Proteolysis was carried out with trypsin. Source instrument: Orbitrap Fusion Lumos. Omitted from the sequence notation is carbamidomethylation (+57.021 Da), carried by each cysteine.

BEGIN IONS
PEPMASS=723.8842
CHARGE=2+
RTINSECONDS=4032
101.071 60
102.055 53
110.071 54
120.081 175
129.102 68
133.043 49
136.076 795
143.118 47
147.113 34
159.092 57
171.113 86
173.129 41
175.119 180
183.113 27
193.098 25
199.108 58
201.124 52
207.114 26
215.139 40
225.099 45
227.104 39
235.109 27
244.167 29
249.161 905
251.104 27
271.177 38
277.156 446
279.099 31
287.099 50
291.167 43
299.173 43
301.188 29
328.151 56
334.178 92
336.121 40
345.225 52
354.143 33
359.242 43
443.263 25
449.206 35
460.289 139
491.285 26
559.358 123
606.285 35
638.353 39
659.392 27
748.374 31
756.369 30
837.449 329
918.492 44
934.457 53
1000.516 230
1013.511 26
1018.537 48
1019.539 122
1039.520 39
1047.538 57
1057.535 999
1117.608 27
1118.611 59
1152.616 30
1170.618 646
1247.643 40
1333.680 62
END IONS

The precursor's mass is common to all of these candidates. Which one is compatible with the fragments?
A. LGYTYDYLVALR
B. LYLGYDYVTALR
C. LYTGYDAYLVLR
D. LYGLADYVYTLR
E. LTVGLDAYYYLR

Result: B, LYLGYDYVTALR.

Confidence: very high
Peak identities:
175.119	y1
359.242	y3
460.289	y4
559.358	y5
837.449	y7
1000.516	y8
1057.535	y9
1170.618	y10
1333.680	y11
277.156	b2
271.177	y2-17
443.263	y4-17
1039.520	y9-18
1152.616	y10-18
249.161	a2
143.118	internal-LG-28
171.113	internal-LG
173.129	internal-VT-28
183.113	internal-VT-18
201.124	internal-VT
251.104	internal-YD-28
279.099	internal-YD
334.178	internal-YLG
336.121	internal-GYD
449.206	internal-LGYD
136.076	imm. Y